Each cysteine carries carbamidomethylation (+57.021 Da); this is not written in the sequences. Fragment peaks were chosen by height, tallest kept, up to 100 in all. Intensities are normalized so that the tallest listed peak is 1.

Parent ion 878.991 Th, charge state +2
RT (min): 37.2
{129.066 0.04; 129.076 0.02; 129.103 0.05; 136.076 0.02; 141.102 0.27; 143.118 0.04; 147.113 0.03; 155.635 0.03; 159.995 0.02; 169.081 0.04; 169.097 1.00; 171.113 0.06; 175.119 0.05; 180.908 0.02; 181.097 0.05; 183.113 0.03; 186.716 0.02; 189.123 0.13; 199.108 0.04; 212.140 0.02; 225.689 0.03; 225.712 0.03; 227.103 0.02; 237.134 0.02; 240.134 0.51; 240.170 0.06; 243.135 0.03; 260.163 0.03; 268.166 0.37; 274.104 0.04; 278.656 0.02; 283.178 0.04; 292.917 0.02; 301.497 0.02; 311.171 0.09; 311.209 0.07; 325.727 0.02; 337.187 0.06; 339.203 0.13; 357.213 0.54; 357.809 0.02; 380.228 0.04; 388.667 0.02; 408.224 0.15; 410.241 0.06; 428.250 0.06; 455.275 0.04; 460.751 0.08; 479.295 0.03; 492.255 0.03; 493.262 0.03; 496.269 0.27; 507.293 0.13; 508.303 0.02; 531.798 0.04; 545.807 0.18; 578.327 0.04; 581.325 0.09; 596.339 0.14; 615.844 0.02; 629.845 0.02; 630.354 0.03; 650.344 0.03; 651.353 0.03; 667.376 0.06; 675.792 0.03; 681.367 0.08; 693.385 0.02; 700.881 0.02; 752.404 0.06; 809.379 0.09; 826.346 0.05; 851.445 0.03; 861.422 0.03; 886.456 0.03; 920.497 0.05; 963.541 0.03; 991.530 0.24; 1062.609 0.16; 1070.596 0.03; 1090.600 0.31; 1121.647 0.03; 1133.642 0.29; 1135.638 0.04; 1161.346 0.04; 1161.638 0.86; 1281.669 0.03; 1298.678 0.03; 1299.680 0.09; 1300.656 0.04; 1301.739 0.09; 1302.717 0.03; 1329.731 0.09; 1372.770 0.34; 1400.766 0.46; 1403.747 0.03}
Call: AVQRPEAPAAVAPAAPAVA
Assignment confidence: firm, 99%
Mods: none | Theoretical neutral mass: 1755.9632 Da | Matched intensity: 81% | Bond coverage: 13 of 18 | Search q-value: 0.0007 | Neutral mass: 1755.967 Da | Cleavage: one end was not made by the enzyme | Residues whose order the peaks leave open: A1-V2, Q3-R4, P5-E6, P8-A9, V18-A19
Interpreted peaks: 189.123 = y2, 260.163 = y3, 357.213 = y4, 428.250 = y5, 596.339 = y7, 667.376 = y8, 1302.717 = y15, 171.113 = b2, 455.275 = b4, 681.367 = b6, 752.404 = b7, 920.497 = b9, 460.751 = b9^2, 991.530 = b10, 496.269 = b10^2, 1090.600 = b11, 545.807 = b11^2, 1161.638 = b12, 581.325 = b12^2, 629.845 = b13^2, 1329.731 = b14, 1400.766 = b15, 700.881 = b15^2, 339.203 = y4-H2O, 143.118 = a2, 963.541 = a10, 1062.609 = a11, 1133.642 = a12, 1301.739 = a14, 1372.770 = a15, 141.102 = int. AP-CO, 169.097 = int. AP, 199.108 = int. PE-CO, 227.103 = int. PE, 240.134 = int. APA, 268.166 = int. VAP, 311.171 = int. APAA, 337.187 = int. PAAP, 408.224 = int. PAAPA, 410.241 = int. PAAVA, 507.293 = int. PAAVAP

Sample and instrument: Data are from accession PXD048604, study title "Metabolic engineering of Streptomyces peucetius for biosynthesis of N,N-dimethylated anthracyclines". This sample is of Streptomyces peucetius subsp. caesius origin. Enzyme used for proteolysis: trypsin. Spectra were recorded on Q Exactive HF using HCD fragmentation.